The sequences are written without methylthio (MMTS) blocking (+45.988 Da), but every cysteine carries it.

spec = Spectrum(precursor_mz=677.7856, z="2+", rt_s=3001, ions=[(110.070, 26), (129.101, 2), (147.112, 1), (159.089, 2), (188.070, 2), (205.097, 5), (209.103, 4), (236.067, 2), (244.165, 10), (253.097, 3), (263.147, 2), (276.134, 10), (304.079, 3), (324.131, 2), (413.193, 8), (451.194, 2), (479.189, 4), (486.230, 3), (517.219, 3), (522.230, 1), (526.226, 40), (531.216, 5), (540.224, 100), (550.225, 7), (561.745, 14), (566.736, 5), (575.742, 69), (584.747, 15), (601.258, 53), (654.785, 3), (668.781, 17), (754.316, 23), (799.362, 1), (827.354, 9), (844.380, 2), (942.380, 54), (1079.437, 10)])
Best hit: AREEDPEDHAW (very high, 99%)
Chemical formula: C57H79N17O22; Error: -1.4 ppm; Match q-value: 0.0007; Organism: Heligmosomoides polygyrus; Residues the ladder does not order: A1-E4, P6-E7
Fragment matches: immonium H (110.070) | y1 (205.097) | int(HA) (209.103) | y2 (276.134) | int(DHA) (324.131) | y3 (413.193) | int(PEDH) (479.189) | b4 (486.230) | b9-H2O++ (531.216) | b9++ (540.224) | int(PEDHA) (550.225) | b10-H2O++ (566.736) | b10++ (575.742) | b5 (601.258) | precursor-H2O++ (668.781) | y6 (754.316) | a7 (799.362) | b7 (827.354) | b8 (942.380) | b9 (1079.437)

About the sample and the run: Species of origin: Heligmosomoides polygyrus bakeri. Conditions of this sample: material: excretory-secretory products; time: L4 stage (6 days post infection). The proteins had been digested by trypsin. Instrument used: LTQ Orbitrap Elite.